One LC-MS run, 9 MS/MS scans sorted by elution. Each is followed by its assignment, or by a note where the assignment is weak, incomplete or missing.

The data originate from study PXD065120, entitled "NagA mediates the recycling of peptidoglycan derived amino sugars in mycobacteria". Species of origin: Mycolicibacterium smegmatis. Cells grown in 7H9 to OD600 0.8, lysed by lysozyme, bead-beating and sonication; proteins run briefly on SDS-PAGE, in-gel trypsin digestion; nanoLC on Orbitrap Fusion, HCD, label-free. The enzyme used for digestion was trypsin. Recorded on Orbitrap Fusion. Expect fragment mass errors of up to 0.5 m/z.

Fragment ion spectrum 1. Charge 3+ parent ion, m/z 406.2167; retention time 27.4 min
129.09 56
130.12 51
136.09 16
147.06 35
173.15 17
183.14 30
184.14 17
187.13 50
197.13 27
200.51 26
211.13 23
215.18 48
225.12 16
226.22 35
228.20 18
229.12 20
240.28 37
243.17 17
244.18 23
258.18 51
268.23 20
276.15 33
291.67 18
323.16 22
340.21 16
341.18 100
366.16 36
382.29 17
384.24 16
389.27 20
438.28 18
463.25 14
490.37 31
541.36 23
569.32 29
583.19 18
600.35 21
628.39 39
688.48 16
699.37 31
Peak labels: y1-H2O+ (129.09) | b5+ (628.39) | y1+ (147.06) | y2+ (276.15) | y4+ (490.37) | b2+ (244.18) | y3+ (389.27) | b3-H2O+ (382.29)
Best hit: NERPMVTLEK
Match confidence: 99%
Alternatives: none
Precursor error: +0.1 ppm | Organism: Mycolicibacterium smegmatis | Neutral mass: 1215.628 Da

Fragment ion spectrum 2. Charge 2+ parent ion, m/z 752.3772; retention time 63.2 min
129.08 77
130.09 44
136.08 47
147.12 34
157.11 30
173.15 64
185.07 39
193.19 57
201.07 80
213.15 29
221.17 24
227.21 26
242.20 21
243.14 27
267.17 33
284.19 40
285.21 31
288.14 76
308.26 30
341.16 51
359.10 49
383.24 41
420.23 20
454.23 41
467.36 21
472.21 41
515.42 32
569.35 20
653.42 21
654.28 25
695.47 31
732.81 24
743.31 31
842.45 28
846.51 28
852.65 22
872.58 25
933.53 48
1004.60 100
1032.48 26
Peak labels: y2+ (288.14) | b5-H2O+ (454.23) | b5+ (472.21) | b2+ (185.07) | y4+ (515.42) | a2+ (157.11) | y8+ (1032.48) | y7+ (872.58) | b3+ (242.20)
Best hit: LAGTEC[Carbamidomethyl]EIDQVLR
Match confidence: 99%
Alternatives: none
Precursor error: -0.0 ppm | Organism: Mycolicibacterium smegmatis | Neutral mass: 1502.740 Da

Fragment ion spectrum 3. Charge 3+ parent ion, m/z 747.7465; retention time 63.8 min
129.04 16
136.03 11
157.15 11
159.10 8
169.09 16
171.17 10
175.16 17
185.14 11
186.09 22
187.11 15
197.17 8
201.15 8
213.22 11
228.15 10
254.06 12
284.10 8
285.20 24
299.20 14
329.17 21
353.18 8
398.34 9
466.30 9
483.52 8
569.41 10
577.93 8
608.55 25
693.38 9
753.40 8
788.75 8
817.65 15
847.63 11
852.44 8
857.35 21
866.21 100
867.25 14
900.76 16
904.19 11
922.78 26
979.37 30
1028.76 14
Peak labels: y15++ (866.21) | y17++ (979.37) | y16++ (922.78) | y10++ or b6+ (608.55) | b3+ (285.20) | b2+ (186.09) | y3+ (329.17) | y1+ (175.16) | b2-NH3+ (169.09) | y14++ (817.65) | y18++ (1028.76) | y1-H2O+ (157.15) | b4+ (398.34) | y8++ (483.52) | y15+++ (577.93)
Best hit: GQVLLPGFVDLHTHLREPGR
Match confidence: 90%
Alternatives: none
Precursor error: -0.1 ppm | Organism: Mycolicibacterium smegmatis | Neutral mass: 2240.218 Da

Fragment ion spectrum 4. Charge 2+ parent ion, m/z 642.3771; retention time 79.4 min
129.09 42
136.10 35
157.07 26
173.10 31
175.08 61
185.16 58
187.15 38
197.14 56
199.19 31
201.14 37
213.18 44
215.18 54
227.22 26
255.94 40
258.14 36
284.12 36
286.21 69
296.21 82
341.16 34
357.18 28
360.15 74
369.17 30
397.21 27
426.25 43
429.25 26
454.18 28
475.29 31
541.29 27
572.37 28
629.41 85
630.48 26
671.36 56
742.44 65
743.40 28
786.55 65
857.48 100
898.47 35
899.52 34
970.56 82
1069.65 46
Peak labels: y7+ (857.48) | b3-H2O+ (296.21) | y8+ (970.56) | a3+ (286.21) | y6+ (786.55) | b7-H2O+ (742.44) | y1+ (175.08) | y5+ (671.36) | b2-H2O+ (197.14) | b2+ (215.18) | y9+ (1069.65) | a2+ (187.15) | b7-H2O+ isotope (743.40) | y1-H2O+ (157.07) | y7++ (429.25)
Best hit: LTVLADFLVHR
Match confidence: 99%
Alternatives: none
Precursor error: -0.1 ppm | Organism: Mycolicibacterium smegmatis | Neutral mass: 1282.740 Da

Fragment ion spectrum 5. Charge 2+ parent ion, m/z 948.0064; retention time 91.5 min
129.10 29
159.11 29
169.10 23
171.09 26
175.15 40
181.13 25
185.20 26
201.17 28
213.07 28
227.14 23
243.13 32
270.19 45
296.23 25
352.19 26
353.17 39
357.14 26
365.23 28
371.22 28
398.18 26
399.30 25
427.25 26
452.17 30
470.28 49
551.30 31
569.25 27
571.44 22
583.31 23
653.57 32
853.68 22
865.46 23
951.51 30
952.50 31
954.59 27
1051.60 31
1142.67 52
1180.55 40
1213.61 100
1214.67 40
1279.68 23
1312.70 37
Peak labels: y11+ (1213.61) | y10+ (1142.67) | b5+ (470.28) | y11+ isotope (1214.67) | y1+ (175.15) | b4-H2O+ (353.17) | y12+ (1312.70) | y5+ (653.57) | b4+ (371.22) | b2+ (201.17) | y8+ (954.59) | b3-H2O+ (296.23) | b6+ (583.31) | y7+ (853.68)
Best hit: EALGVLVAGMTAEHVLER
Match confidence: 99%
Alternatives: none
Precursor error: +0.0 ppm | Organism: Mycolicibacterium smegmatis | Neutral mass: 1893.998 Da

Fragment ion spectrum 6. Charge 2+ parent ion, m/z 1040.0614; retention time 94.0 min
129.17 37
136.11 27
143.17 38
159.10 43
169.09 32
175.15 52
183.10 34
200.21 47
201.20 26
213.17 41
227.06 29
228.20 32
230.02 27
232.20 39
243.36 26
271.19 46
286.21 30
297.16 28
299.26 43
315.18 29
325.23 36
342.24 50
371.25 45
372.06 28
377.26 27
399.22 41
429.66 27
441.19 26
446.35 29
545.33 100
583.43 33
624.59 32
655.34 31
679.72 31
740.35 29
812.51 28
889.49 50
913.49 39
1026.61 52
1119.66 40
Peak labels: y5+ (545.33) | y10+ (1026.61) | a5+ (342.24) | b3+ (200.21) | a4+ (271.19) | b4+ (299.26) | y9+ (913.49) | b2+ or y1-H2O+ (129.17) | y8+ (812.51) | y3+ (377.26)
Best hit: AGAVAGADPVLMLTGPIPATEK
Match confidence: 90%
Alternatives: none
Precursor error: +0.0 ppm | Organism: Mycolicibacterium smegmatis | Neutral mass: 2078.108 Da

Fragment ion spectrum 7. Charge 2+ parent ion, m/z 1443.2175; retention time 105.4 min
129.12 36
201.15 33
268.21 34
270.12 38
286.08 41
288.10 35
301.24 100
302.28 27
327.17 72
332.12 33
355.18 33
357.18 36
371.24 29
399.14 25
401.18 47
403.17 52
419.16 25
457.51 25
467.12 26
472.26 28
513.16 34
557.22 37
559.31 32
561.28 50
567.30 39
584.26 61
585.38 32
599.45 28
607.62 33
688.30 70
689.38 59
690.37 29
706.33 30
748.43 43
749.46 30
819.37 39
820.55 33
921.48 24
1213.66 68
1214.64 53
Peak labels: y3+ (301.24) | b7-H2O+ (688.30) | b4+ (403.17) | y5+ (561.28) | b8+ (819.37) | y1-H2O+ (129.12) | b3+ (332.12) | b7+ (706.33)
Best hit: DTDAMTALLADDVVFTSPVAYKPYPGK
Match confidence: 90%
Alternatives: none
Precursor error: -0.0 ppm | Organism: Mycolicibacterium smegmatis | Neutral mass: 2884.420 Da

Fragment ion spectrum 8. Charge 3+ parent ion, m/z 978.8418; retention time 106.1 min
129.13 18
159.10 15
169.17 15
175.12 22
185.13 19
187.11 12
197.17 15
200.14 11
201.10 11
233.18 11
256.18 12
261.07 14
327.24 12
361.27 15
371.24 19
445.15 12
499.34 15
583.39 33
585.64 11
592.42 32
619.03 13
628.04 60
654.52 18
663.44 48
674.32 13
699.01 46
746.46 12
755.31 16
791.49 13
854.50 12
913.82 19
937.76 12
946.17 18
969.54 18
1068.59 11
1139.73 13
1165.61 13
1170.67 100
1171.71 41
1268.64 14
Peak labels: y10+ (1170.67) | b13++ (628.04) | b14++ (663.44) | b15++ (699.01) | y10+ isotope (1171.71) | b12++ (592.42) | y1+ (175.12) | b14-H2O++ (654.52) | y19++ or a10+ (969.54) | b16++ or a8+ (755.31) | b10++ (499.34) | immonium W (159.10) | y2+ (361.27) | y25-H2O++ (1268.64) | y5+ (674.32) | b12-H2O+ (1165.61) | b16-H2O++ (746.46) | a9+ (854.50)
Best hit: AATHPTGFVDEGAAALAALPASQLLAEWR
Match confidence: 90%
Alternatives: none
Precursor error: +0.0 ppm | Organism: Mycolicibacterium smegmatis | Neutral mass: 2933.504 Da

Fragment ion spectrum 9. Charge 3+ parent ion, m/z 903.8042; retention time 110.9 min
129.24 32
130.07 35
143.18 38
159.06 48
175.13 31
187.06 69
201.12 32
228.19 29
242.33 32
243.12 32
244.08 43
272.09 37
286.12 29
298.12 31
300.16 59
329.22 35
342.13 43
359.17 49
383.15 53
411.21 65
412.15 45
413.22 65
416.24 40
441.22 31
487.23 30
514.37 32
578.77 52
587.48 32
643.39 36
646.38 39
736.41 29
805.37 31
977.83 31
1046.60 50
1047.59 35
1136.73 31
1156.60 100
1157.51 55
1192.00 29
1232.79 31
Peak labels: y11+ (1156.60) | b3+ (359.17) | immonium W (159.06) | b2+ (244.08) | b4+ (416.24) | y6+ (587.48)
Best hit: GWDGVVDAIDEIVAIPEDIDAAAVKK
Match confidence: 60%
Alternatives: another sequence or form (40%)
Neutral mass: 2708.391 Da